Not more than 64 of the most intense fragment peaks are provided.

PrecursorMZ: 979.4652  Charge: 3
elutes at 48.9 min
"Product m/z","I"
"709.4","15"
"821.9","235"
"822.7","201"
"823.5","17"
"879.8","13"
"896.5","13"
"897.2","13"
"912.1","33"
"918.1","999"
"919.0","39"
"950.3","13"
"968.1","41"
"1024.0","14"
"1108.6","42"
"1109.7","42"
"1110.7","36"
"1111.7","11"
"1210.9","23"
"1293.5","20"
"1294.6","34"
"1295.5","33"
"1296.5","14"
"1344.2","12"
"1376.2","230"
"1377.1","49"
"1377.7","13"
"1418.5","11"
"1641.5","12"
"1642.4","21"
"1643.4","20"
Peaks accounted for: 918.1 y23+++, 821.9 y13++, 1376.2 y23++, 1108.6 b10, 1294.6 b12, 1295.5 b12 iso1, 1210.9 y20++
Potential peptides:
1. GQPSM(ox)C(pam)QAFAADPKPYWNQALQELR (90%)
Theoretical neutral mass: 2935.3745 Da | Error: -0.3 ppm | Matched intensity: 70% | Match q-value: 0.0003 | Protein match: Fibroblast growth factor-binding protein 2 (FGFBP2, Q9BYJ0) | Measured neutral mass: 2935.374 Da

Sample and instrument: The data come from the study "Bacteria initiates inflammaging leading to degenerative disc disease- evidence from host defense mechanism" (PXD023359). The sample under study is from Homo sapiens. The sample: clinical group: normal disc. The peptides result from digestion with trypsin. The mass spectrometer used was LTQ Orbitrap Velos, with CID as the fragmentation method. MS2 resolution: low (0.5 m/z tolerance).